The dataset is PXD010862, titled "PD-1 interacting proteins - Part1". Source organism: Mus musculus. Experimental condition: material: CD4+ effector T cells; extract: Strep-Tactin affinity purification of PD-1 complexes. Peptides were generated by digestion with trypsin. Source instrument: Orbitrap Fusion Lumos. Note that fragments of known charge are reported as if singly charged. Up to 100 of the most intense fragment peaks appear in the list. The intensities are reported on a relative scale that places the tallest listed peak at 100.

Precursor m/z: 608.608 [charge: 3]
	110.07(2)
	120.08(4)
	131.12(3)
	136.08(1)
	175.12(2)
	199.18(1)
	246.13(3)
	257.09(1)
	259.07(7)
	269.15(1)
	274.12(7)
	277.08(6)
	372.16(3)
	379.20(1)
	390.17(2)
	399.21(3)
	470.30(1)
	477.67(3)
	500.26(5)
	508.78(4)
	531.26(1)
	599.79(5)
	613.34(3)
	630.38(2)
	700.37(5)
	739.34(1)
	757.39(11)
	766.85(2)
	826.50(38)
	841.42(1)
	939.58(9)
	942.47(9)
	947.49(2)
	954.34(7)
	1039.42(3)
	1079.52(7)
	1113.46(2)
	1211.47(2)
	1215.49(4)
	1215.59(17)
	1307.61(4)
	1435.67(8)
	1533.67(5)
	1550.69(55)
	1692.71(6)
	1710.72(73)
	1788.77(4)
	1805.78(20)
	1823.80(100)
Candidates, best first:
* IC(+57.02)DQWDNLGSLTHSR + a sodium ion in place of a proton (+21.982 Da) (site open) | very likely, 90%
Protein: Alpha-actinin-4 (Actn4, P57780) | Residues: 499-513 | Species: Mus musculus
Annotation: 110.07 Imm-H; 175.12 y1; 246.13 a2; 274.12 b2; 379.20 y7 2+; 399.21 y3; 500.26 y4; 613.34 y5; 700.37 y6; 757.39 y7; 766.85 y13-H2O 2+; 954.34 b7; 1211.47 b10; 1307.61 y11; 1435.67 y12; 1533.67 y13-NH3; 1550.69 y13; 1692.71 y14-H2O; 1710.72 y14; 1823.80 parent